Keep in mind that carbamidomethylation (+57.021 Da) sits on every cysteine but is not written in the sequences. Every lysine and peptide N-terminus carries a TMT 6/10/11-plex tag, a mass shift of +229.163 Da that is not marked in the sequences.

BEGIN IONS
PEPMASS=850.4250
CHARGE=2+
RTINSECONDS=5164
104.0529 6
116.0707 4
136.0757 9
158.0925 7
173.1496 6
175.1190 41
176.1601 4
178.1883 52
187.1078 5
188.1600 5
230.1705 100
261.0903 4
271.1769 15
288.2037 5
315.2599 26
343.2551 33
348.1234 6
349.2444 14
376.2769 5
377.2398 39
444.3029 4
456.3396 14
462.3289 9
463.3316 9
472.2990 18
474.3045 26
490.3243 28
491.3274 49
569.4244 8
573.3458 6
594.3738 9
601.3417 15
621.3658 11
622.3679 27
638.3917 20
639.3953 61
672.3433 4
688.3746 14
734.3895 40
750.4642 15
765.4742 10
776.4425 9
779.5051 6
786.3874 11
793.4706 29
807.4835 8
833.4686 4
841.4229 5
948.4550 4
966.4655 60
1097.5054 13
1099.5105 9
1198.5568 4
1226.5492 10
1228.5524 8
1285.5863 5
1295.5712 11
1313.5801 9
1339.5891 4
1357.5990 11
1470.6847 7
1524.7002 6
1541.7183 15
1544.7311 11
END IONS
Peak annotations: 104.0529 immonium M, 136.0757 immonium Y, 158.0925 y1-NH3, 175.1190 y1, 230.1705 tag ion, 271.1769 y2-NH3, 288.2037 y2, 315.2599 a1, 343.2551 b1, 348.1234 internal MES, 444.3029 a2, 472.2990 b2, 474.3045 y4, 573.3458 a3, 601.3417 b3, 688.3746 b4, 734.3895 y6, 841.4229 parent-H2O++, 948.4550 b6-H2O, 966.4655 b6, 1097.5054 b7, 1099.5105 y9, 1198.5568 a8, 1226.5492 b8, 1228.5524 y10, 1285.5863 a9, 1295.5712 b9-H2O, 1313.5801 b9, 1339.5891 y11-H2O, 1357.5990 y11
Assignment: LEESYDMESVLR (99%)
Modified residues: only the fixed ones; Monoisotopic mass: 1698.8337 Da; Matched intensity: 50%; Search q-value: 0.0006; Protein: Serpin B6 (SERPINB6, P35237); Residues: 276-287

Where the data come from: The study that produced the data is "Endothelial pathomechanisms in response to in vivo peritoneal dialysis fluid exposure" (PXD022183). organism=Homo sapiens. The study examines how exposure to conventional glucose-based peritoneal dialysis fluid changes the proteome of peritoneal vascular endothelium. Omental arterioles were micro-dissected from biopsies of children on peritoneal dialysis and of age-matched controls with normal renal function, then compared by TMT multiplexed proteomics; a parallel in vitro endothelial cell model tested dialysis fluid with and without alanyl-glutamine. The peptides come from proteins digested with trypsin. Recorded with HCD fragmentation (instrument: Q Exactive).